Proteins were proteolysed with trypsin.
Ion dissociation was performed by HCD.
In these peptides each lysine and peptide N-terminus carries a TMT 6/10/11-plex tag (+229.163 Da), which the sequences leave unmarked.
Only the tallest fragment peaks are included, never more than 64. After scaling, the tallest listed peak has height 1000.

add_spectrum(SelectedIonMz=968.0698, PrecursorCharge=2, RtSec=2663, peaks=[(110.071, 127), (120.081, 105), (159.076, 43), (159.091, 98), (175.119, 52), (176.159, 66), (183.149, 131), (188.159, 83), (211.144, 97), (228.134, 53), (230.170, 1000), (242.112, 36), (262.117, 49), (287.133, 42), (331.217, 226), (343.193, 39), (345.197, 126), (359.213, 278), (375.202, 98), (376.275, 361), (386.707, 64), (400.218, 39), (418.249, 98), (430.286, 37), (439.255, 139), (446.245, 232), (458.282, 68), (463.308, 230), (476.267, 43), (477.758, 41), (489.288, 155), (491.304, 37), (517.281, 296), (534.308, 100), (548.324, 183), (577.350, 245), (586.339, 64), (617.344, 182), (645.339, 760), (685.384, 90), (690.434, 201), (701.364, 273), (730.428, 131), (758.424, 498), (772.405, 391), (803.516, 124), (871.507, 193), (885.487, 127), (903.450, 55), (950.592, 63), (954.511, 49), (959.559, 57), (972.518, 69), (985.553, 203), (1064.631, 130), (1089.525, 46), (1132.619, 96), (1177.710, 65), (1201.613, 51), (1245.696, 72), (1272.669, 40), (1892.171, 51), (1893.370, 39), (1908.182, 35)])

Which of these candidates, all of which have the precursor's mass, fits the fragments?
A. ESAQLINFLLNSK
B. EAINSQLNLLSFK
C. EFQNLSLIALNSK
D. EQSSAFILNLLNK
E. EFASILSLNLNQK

A
b and y ions matched to peaks: 17 for A, 4 for B, 6 for C, 2 for D and 2 for E.

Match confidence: 90%
Peak identities: imm F 120.081, int. SA 159.076, int. IN 228.134, intact tag 230.170, int. NF 262.117, int. SAQ 287.133, a1 331.217, b1 359.213, int. INF 375.202, y1 376.275, int. SAQL 400.218, a2 418.249, b2 446.245, y2 463.308, a3 489.288, b3 517.281, y3 577.350, a4 617.344, b4 645.339, y4 690.434, a5 730.428, b5 758.424, y5 803.516, b6 871.507, y6 950.592, p-NH3²⁺ 959.559, b7 985.553, y7 1064.631, b8 1132.619, y8 1177.710, b9 1245.696